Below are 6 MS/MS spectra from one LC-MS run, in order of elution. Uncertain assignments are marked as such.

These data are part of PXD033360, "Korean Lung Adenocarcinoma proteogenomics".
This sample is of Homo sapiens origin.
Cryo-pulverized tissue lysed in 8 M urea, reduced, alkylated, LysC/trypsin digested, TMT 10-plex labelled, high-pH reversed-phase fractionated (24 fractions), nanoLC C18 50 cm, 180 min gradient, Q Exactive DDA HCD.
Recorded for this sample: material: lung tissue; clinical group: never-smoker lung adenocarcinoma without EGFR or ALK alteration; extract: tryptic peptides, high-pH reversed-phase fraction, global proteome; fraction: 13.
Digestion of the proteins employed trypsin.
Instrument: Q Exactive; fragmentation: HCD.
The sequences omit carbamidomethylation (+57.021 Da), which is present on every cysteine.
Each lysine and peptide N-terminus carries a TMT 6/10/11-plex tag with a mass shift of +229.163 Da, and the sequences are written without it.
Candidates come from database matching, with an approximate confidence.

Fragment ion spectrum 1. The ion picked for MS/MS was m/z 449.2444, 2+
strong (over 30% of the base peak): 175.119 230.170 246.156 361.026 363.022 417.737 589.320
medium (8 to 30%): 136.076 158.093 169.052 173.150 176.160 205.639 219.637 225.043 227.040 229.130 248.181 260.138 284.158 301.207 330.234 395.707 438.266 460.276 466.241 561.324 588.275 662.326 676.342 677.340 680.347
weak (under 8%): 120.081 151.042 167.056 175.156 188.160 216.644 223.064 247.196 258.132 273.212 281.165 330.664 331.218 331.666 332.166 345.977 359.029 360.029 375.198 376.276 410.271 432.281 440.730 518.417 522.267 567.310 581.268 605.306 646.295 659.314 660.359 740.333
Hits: none found

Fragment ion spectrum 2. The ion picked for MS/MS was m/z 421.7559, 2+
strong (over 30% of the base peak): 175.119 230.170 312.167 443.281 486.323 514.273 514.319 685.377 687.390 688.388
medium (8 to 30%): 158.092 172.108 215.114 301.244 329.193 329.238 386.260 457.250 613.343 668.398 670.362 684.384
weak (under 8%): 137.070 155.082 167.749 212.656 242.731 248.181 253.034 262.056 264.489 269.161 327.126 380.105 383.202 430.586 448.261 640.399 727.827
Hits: {"VGGAPGR": "50%"}
Fragment ions:
- internal PG, 155.08
- y1-NH3, 158.09
- y1, 175.12
- y2-NH3, 215.11
- cleaved tag, 230.17
- a1, 301.24
- y3-NH3, 312.17
- y3, 329.19
- b1, 329.24
- y4-NH3, 383.20
- b2, 386.26
- b3, 443.28
- y5, 457.25
- a4, 486.32
- y6, 514.27
- b4, 514.32
- a6, 640.40
- b6, 668.40

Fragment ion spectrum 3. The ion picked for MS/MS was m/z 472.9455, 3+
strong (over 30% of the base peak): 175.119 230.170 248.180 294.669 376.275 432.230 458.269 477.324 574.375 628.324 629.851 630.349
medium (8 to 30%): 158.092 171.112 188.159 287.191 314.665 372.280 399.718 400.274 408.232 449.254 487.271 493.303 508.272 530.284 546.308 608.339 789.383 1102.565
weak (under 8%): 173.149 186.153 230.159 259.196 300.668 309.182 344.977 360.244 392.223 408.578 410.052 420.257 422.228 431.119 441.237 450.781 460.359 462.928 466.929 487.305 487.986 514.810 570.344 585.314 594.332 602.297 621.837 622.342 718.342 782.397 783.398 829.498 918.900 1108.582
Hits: {"SDRGPTPTK": "65%"}
Fragment ions:
- y2-H2O 2+, 230.16
- cleaved tag, 230.17
- b3 2+, 294.67
- b4-NH3 2+, 314.67
- y1, 376.28
- b6 2+, 422.23
- b2, 432.23
- y2, 477.32
- y7 2+, 493.30
- y3, 574.38
- b4-NH3, 628.32
- y6, 829.50

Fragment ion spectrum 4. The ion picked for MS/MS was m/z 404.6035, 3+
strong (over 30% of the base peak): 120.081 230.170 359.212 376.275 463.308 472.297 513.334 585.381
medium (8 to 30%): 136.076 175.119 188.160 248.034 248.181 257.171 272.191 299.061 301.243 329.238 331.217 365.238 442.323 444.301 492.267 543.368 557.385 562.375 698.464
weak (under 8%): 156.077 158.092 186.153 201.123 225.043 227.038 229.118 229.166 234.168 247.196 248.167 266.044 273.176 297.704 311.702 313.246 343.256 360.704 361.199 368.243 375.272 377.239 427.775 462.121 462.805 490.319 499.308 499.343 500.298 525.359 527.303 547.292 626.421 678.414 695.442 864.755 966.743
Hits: unidentified

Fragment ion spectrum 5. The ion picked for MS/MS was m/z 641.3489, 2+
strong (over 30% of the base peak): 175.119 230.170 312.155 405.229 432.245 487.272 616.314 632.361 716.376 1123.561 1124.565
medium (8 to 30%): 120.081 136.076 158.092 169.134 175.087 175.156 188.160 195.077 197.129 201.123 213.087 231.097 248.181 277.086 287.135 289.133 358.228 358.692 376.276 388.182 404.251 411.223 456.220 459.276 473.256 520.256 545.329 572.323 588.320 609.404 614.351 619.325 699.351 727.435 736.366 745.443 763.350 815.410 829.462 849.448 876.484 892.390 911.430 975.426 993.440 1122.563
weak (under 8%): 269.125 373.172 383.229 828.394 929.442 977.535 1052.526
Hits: none found

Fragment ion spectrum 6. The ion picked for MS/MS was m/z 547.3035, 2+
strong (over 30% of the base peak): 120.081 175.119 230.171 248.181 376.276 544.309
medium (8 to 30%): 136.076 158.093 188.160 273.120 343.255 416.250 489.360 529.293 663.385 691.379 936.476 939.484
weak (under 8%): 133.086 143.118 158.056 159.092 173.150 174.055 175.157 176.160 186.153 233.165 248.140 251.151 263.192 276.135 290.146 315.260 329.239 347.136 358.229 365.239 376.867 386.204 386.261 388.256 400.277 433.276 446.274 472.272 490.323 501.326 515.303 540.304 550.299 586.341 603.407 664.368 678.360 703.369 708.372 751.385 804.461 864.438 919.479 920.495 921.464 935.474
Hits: {"AGWFLDR": "65%"}
Fragment ions:
- imm. F, 120.08
- y1-NH3, 158.09
- imm. W, 159.09
- y1, 175.12
- cleaved tag, 230.17
- y2-NH3, 273.12
- y2, 290.15
- b2, 358.23
- y3-NH3, 386.20
- b3, 544.31
- y4, 550.30
- a4, 663.39
- b4, 691.38
- b5, 804.46